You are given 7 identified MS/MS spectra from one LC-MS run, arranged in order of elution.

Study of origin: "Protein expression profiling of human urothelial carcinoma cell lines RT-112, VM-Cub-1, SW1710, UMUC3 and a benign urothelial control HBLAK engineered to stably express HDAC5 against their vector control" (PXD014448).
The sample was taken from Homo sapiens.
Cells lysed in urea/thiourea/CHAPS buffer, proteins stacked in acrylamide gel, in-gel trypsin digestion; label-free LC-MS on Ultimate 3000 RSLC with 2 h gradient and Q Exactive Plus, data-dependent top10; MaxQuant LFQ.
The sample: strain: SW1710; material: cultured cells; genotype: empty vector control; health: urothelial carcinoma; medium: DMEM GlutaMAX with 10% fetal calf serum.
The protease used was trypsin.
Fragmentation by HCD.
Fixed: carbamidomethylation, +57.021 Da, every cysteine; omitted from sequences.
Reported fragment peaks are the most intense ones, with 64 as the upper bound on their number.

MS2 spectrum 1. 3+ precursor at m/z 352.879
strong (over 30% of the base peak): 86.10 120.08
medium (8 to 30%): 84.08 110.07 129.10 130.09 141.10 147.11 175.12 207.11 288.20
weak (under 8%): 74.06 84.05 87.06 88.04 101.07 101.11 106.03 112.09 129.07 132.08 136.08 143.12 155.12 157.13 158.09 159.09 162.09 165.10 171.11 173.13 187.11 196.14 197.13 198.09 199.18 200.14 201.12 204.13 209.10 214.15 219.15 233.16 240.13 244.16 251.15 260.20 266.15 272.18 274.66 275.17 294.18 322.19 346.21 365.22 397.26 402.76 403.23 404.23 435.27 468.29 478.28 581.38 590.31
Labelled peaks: 147.11 y1, 74.06 y1++, 260.20 y2, 397.26 y3, 468.29 y4, 581.38 y5, 129.10 y1-H2O, 130.09 y1-NH3, 207.11 a2, 209.10 int AH, 251.15 int HL, 322.19 int IAH, 435.27 int IIAH, 84.05 immonium Q-NH3, 84.08 immonium K-NH3, 86.10 immonium L/I, 101.07 immonium Q, 101.11 immonium K, 110.07 immonium H, 120.08 immonium F
Candidates: {"SFQIIAHLK": "99%"}
Monoisotopic mass: 1055.6128 Da | Share of listed intensity explained: 63% | Bonds covered: 5 of 8 | Protein: Inhibitor of nuclear factor kappa-B kinase-interacting protein (IKBIP, Q70UQ0) | Precursor neutral mass: 1055.615 Da

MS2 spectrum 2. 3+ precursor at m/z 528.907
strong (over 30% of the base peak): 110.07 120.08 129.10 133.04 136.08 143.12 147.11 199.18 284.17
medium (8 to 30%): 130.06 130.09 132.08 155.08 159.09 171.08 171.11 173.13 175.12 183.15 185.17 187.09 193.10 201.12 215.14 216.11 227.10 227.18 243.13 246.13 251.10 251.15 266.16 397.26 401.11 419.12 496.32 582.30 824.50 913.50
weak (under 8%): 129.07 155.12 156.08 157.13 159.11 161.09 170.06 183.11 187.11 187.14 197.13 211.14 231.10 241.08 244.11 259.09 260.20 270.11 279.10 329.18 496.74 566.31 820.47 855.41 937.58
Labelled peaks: 175.12 y1, 582.30 y4, 855.41 y6, 496.74 y7++, 244.11 b2, 216.11 a2, 110.07 immonium H, 120.08 immonium F, 133.04 immonium C(cam), 136.08 immonium Y, 159.09 immonium W
Candidates: {"GWDYAHCLPYFR": "99%"}
Monoisotopic mass: 1583.6980 Da | Share of listed intensity explained: 27% | Bonds covered: 5 of 11 | Protein: Choline dehydrogenase, mitochondrial (CHDH, Q8NE62) | Precursor neutral mass: 1583.699 Da

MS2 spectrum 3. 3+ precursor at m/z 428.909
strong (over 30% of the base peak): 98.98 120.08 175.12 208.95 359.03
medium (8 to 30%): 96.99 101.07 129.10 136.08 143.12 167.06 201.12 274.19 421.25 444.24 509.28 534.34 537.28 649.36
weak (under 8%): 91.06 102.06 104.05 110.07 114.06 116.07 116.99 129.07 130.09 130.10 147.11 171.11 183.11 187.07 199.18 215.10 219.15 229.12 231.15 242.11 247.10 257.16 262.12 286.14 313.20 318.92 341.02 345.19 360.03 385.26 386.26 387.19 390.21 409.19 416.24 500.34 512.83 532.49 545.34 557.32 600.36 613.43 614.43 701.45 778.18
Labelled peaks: 175.12 y1, 274.19 y2, 421.25 y3, 534.34 y4, 649.36 y5, 390.21 b4, 537.28 b5, 257.16 y2-NH3, 509.28 a5, 262.12 int GGF, 409.19 int GGFF, 120.08 immonium F
Candidates: {"KGGFFVDLFVR": "99%"}
Monoisotopic mass: 1283.7026 Da | Share of listed intensity explained: 27% | Bonds covered: 7 of 10 | Protein: N-alpha-acetyltransferase 20 (NAA20, P61599) | Precursor neutral mass: 1283.705 Da

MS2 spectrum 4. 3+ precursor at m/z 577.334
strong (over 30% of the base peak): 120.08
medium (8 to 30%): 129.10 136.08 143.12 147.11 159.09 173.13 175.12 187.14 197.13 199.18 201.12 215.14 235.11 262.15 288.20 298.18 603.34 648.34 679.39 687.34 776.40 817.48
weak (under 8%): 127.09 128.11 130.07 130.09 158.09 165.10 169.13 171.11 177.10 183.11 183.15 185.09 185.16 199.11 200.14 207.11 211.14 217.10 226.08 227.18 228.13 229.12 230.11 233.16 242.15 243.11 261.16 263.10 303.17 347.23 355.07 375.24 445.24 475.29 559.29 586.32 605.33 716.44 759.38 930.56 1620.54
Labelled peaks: 147.11 y1, 347.23 y3, 475.29 y4, 603.34 y5, 716.44 y6, 817.48 y7, 930.56 y8, 185.09 b2, 298.18 b3, 445.24 b4, 559.29 b5, 687.34 b6, 129.10 y1-H2O, 130.09 y1-NH3, 586.32 y5-NH3, 120.08 immonium F
Candidates: {"SPLFNQILTLQQSIK": "99%"}
Monoisotopic mass: 1728.9774 Da | Share of listed intensity explained: 40% | Bonds covered: 12 of 14 | Protein: InaD-like protein (PATJ, Q8NI35) | Precursor neutral mass: 1728.980 Da

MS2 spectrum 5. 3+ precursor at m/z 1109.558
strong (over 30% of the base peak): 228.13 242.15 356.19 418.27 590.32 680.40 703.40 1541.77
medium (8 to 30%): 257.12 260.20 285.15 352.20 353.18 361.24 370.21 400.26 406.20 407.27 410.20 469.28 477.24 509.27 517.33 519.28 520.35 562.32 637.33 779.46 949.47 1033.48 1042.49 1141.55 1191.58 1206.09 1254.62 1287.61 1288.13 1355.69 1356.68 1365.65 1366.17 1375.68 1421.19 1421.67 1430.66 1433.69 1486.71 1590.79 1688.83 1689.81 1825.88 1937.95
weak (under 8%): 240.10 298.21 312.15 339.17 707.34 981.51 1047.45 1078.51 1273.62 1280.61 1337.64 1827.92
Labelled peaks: 260.20 y2, 361.24 y3, 418.27 y4, 517.33 y5, 680.40 y6, 779.46 y7, 1141.55 y10, 1254.62 y11, 1355.69 y12, 1541.77 y13, 1688.83 y14, 1825.88 y15, 1206.09 y20++, 1287.61 y21++, 1365.65 y23++, 228.13 b2, 356.19 b3, 469.28 b4, 1590.79 b27++, 400.26 y4-H2O, 1033.48 y17-NH3++, 1421.19 y24-NH3++, 339.17 b3-NH3, 637.33 b6-NH3, 1356.68 b12-NH3, 242.15 int QL, 257.12 int QQ, 285.15 int QGV, 370.21 int QQL, 477.24 int DVYV
Candidates: {"VQQLQGVYSLQEQHFWTLCSDVYVGTLK": "99%"}
Monoisotopic mass: 3325.6441 Da | Share of listed intensity explained: 62% | Bonds covered: 19 of 27 | Protein: Zinc transporter 7 (SLC30A7, Q8NEW0) | Precursor neutral mass: 3325.652 Da

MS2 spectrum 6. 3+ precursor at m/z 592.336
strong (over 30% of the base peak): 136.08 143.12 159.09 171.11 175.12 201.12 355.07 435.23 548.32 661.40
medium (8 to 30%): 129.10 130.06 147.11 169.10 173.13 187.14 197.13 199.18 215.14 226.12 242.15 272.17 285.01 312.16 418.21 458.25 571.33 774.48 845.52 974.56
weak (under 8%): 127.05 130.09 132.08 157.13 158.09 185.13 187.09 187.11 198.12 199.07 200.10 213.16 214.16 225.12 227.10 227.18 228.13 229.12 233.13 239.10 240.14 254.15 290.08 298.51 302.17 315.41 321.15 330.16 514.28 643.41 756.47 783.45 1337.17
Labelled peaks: 175.12 y1, 435.23 y3, 548.32 y4, 661.40 y5, 774.48 y6, 845.52 y7, 974.56 y8, 171.11 b2, 158.09 y1-NH3, 321.15 y2-NH3, 418.21 y3-NH3, 143.12 a2, 157.13 int AI-CO, 173.13 int SI-CO, 185.13 int AI, 187.14 int IT-CO, 197.13 int IT-H2O, 199.18 int II-CO, 201.12 int SI, 215.14 int IT, 227.18 int II, 229.12 int VE, 302.17 int SIT, 312.16 int ESI-H2O, 330.16 int ESI, 136.08 immonium Y
Candidates: {"AVESITSLEAIIIPYR": "99%"}
Monoisotopic mass: 1773.9877 Da | Share of listed intensity explained: 60% | Bonds covered: 8 of 15 | Protein: Nesprin-2 (SYNE2, Q8WXH0) | Precursor neutral mass: 1773.986 Da

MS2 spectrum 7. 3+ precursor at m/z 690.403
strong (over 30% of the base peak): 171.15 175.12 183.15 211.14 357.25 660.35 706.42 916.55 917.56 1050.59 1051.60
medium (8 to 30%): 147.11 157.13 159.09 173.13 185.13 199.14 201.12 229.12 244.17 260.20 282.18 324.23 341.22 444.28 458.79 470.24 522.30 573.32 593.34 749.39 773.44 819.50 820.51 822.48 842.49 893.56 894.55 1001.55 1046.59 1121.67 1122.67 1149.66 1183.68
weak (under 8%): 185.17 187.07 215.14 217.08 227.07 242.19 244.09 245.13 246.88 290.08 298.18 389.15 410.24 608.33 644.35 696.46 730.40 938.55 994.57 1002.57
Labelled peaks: 147.11 y1, 260.20 y2, 357.25 y3, 444.28 y4, 573.32 y5, 660.35 y6, 773.44 y7, 1001.55 y9, 199.14 b2, 1183.68 b10, 242.19 y2-H2O, 171.15 a2, 298.18 int SPI, 389.15 int VEC
Candidates: {"VVECIKIILDLISESPIK": "99%"}
Monoisotopic mass: 2068.1854 Da | Share of listed intensity explained: 26% | Bonds covered: 10 of 17 | Protein: Heterogeneous nuclear ribonucleoprotein K (HNRNPK, P61978) | Precursor neutral mass: 2068.187 Da
Likely interfering peptide: IDLRPVLGEGVPILASFLR/3 at m/z 689.08, with 175.12 y1, 229.12 b2, 522.30 y4, 593.34 y5, 706.42 y6, 916.55 y8, 1050.59 b10, 1149.66 b11